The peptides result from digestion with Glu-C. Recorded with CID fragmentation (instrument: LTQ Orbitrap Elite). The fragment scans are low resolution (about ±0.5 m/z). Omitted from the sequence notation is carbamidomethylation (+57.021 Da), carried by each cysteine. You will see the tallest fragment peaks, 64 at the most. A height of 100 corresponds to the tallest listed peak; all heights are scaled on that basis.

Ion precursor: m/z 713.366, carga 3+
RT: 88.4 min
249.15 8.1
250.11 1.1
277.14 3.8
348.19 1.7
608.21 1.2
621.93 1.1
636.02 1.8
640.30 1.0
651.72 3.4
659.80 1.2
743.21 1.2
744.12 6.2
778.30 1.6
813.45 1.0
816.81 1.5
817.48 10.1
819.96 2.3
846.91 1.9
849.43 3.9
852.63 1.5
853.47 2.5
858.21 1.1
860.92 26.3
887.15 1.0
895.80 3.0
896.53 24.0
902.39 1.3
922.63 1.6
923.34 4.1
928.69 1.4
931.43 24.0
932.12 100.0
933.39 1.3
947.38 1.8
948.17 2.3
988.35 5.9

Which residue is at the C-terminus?
Phenylalanine, i.e. F.

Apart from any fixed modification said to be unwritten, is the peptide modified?
No, none to report.

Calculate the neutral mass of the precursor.
2137.076 Da, calculated as (m/z − 1.00728) × 3.

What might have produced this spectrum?
1. YLAASFALSNGDRPHLMKF (confident, 99%)

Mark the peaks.
a2 249.15, y11++ 651.72, y15++ 860.92, y16++ 895.80, y17++ 931.43, y18++ 988.35

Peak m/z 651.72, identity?
What appears at m/z 651.72 is y11++, namely the last 11 residues (SNGDRPHLMKF), charge 2+.

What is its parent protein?
Large ribosomal subunit protein eL6 (rpl6, P79071), residues 177 to 195.

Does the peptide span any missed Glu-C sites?
There are none.

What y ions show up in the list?
y11, y15, y16, y17 and y18.